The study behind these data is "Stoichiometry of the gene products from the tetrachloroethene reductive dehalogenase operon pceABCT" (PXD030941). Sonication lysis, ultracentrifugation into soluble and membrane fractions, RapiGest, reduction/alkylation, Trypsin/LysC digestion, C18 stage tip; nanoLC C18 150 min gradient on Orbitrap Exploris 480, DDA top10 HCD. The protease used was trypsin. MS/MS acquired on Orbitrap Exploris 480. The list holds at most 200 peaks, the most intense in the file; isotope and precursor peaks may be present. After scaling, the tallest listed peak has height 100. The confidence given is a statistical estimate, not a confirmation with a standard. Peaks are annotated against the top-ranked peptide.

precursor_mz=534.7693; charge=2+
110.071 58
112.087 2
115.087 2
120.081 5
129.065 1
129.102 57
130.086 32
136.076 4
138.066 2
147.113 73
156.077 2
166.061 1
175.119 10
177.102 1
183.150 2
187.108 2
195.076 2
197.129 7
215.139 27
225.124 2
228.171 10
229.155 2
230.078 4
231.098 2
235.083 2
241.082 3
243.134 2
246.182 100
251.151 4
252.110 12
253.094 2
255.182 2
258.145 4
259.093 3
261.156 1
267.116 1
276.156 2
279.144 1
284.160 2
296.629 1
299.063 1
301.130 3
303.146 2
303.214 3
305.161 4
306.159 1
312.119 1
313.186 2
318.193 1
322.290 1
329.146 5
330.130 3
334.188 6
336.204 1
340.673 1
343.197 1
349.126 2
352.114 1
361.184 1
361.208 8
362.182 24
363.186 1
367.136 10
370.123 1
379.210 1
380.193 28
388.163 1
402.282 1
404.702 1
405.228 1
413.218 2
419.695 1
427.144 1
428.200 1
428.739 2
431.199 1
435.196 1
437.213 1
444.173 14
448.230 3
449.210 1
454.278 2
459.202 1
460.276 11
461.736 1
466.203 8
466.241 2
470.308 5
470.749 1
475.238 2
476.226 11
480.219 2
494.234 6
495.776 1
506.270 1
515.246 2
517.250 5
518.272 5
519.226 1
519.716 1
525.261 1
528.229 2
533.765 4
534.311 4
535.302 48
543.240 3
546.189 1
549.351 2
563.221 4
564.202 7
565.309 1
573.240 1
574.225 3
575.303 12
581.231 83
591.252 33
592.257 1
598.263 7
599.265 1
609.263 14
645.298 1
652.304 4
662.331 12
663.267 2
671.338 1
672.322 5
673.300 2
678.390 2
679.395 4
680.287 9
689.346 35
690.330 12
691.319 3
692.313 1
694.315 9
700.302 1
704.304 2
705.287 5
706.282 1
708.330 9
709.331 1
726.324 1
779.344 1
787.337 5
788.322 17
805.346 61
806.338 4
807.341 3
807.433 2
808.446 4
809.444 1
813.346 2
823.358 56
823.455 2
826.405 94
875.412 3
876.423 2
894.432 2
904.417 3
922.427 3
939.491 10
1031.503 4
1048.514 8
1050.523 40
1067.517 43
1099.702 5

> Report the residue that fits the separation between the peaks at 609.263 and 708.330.
The gap is 99.067, which matches valine (V), residue mass 99.068.

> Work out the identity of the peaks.
147.113 → y1+
246.182 → y2+
361.208 → y3+
460.276 → y4+
575.303 → y5+
689.346 → y6+
826.405 → y7+
939.491 → y8+
243.134 → b2+
380.193 → b3+
494.234 → b4+
609.263 → b5+
708.330 → b6+
823.358 → b7+
922.427 → b8+
129.102 → y1-H2O+
130.086 → y1-NH3+
228.171 → y2-H2O+
229.155 → y2-NH3+
343.197 → y3-H2O+
671.338 → y6-H2O+
672.322 → y6-NH3+
404.702 → y7-H2O++
461.736 → y8-NH3++
225.124 → b2-H2O+
362.182 → b3-H2O+
476.226 → b4-H2O+
591.252 → b5-H2O+
805.346 → b7-H2O+
806.338 → b7-NH3+
904.417 → b8-H2O+
215.139 → a2+
466.241 → a4+
894.432 → a8+
230.078 → internal ND
251.151 → internal LH
252.110 → internal HN
329.146 → internal NDV
330.130 → internal DVD
367.136 → internal HND
444.173 → internal NDVD
466.203 → internal HNDV
480.219 → internal LHND
110.071 → H immonium
363.186 → b3-H2O+ M+1
592.257 → b5-H2O+ M+1
709.331 → b6+ M+1
807.341 → b7-NH3+ M+1

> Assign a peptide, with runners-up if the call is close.
ELHNDVDVK (99%)

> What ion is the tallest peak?
m/z 246.182 is labelled y2+, which refers to the last 2 residues (VK), charge 1+.

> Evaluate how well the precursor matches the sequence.
Calculation gives m/z 534.7696, hence an error of -0.6 ppm.

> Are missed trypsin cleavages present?
No.

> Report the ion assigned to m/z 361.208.
The annotation at m/z 361.208 is y3+, which stands for the last 3 residues (DVK), charge 1+.